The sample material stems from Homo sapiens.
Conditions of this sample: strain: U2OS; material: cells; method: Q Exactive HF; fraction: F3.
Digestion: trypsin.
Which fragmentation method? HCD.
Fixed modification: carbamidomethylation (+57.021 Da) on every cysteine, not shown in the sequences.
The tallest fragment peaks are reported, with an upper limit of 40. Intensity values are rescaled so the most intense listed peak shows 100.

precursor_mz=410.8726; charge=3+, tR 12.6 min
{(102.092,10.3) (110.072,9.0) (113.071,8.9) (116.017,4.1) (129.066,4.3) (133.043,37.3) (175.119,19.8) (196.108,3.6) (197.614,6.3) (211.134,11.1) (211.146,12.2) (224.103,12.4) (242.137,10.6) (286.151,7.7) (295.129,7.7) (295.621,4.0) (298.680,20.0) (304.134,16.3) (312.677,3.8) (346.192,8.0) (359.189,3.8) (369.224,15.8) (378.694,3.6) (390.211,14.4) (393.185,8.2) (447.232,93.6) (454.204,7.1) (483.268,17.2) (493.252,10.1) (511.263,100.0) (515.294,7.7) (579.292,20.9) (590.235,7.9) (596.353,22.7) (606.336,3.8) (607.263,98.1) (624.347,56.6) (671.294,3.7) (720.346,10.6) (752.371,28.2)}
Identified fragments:
175.119,y1+ +R
390.211,y3+ +SQ
447.232,y4+ +G
607.263,y5+ +C
304.134,y5++
720.346,y6+ +L
286.151,b2+ +ER
511.263,b5+ +GPA
624.347,b6+ +L
312.677,b6++
590.235,y5-NH3+
295.129,y5-H2O++
295.621,y5-NH3++
493.252,b5-H2O+
606.336,b6-H2O+
483.268,a5+
596.353,a6+
133.043,C(cam) immonium
Top hit: ERGPALCGSQR, probability 99%
PTMs: only the fixed ones
Elemental formula: C48H83N19O17S
Monoisotopic mass: 1229.5935 Da
Precursor mass error: +2.0 ppm
Explained intensity: 71%
Protein: Latent-transforming growth factor beta-binding protein 4 (LTBP4, Q8N2S1)
Species: Homo sapiens
Precursor neutral mass: 1229.596 Da